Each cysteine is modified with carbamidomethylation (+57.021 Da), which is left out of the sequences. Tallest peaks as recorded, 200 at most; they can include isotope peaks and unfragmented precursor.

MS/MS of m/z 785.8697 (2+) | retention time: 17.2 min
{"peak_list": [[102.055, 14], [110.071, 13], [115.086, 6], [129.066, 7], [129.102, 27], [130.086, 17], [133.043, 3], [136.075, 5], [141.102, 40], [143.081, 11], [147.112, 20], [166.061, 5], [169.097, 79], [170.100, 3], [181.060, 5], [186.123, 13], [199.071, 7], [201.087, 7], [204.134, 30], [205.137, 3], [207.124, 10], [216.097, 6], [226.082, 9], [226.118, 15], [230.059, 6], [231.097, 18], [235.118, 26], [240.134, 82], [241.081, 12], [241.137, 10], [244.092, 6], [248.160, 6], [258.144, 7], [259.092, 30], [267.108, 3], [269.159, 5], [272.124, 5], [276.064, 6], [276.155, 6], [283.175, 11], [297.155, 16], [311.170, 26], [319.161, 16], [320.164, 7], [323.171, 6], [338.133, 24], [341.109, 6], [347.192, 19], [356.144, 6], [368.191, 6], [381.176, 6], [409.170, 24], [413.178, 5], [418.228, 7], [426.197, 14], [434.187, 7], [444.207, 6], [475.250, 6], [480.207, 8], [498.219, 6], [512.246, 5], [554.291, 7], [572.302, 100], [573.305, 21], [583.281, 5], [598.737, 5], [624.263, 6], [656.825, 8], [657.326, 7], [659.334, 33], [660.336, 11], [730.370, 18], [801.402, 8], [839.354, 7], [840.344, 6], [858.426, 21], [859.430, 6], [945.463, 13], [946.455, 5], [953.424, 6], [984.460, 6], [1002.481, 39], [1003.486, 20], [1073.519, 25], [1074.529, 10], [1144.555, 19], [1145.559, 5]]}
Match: EEPAAAGSGAASPGAAEK [0.99]
PTMs: none
Cleavages seen: 16 of 17
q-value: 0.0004
Residues the ladder does not order: none
Identified fragments: 102.055 = a1, 115.086 = internal-AA-28, 129.066 = internal-AG, 129.102 = y1-18, 130.086 = y1-17, 141.102 = internal-PA-28, 143.081 = internal-AA, 147.112 = y1, 169.097 = internal-PA, 170.100 = internal-PA+i, 201.087 = internal-AE, 216.097 = internal-AGS, 226.118 = internal-PGA, 231.097 = a2, 240.134 = internal-PAA, 241.081 = b2-18, 241.137 = internal-PAA+i, 258.144 = y2-18, 259.092 = b2, 272.124 = internal-AAE, 276.155 = y2, 297.155 = internal-PGAA, 311.170 = internal-PAAA, 338.133 = b3-18, 347.192 = y3, 356.144 = b3, 368.191 = internal-PAAAG, 409.170 = b4-18, 418.228 = y4, 426.197 = internal-PGAAE, 475.250 = y5, 480.207 = b5-18, 498.219 = b5, 554.291 = y6-18, 572.302 = y6, 573.305 = y6+i, 656.825 = y16^2, 657.326 = y16^2+i, 659.334 = y7, 660.336 = y7+i, 730.370 = y8, 801.402 = y9, 858.426 = y10, 859.430 = y10+i, 945.463 = y11, 1002.481 = y12, 1003.486 = y12+i, 1073.519 = y13, 1074.529 = y13+i, 1144.555 = y14, 1145.559 = y14+i

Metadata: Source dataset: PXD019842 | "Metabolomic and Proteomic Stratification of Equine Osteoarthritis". The sample is from Equus caballus. Experimental condition: material: synovial fluid; extract: ProteoMiner depleted. Proteolytic enzyme: trypsin. MS used: Q Exactive.